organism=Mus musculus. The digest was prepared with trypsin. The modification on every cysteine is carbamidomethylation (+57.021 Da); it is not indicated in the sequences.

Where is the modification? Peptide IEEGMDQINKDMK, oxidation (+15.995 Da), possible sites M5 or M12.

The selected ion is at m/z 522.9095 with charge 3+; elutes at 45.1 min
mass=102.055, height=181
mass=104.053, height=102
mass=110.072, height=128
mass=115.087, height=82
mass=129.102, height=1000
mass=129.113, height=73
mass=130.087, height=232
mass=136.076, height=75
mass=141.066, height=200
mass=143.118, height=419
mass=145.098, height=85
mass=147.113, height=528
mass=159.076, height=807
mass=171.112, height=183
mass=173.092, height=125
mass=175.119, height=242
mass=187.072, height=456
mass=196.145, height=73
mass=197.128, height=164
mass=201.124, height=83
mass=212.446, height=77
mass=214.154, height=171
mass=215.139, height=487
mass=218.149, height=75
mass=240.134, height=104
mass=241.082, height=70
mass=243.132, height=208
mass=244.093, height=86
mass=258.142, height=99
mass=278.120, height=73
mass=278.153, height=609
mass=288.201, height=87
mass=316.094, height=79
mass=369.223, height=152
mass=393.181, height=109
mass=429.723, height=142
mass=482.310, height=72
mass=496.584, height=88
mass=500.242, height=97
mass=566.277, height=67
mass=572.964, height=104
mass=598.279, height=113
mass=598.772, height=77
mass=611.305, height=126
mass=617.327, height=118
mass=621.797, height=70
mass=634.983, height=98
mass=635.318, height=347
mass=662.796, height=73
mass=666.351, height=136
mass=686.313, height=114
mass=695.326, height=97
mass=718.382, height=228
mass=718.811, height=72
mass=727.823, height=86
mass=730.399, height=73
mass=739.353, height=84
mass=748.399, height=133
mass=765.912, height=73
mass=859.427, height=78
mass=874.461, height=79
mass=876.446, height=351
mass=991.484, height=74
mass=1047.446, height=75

It sits on M5: IEEGM(+15.99)DQINKDMK. A modification at M5 accounts for y(2) at 278.153, y(5) at 635.318 and y(7) at 876.446, whereas one at M12 does not.

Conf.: almost certain
Ion assignments: y(1)-H2O 129.102, y(2) 278.153, y(1) 147.113, a(2) 215.139, y(7) 876.446, y(5) 635.318, y(1)-NH3 130.087, b(2) 243.132, E immonium 102.055, y(7)-H2O^2 429.723, y(6) 748.399, y(10)^2 598.279, y(3) 393.181, M immonium 104.053, y(7)-NH3 859.427, y(8) 991.484, y(6)-H2O 730.399, y(11)^2 662.796, y(12)-NH3^2 718.811, y(10)-CH4SO^2 566.277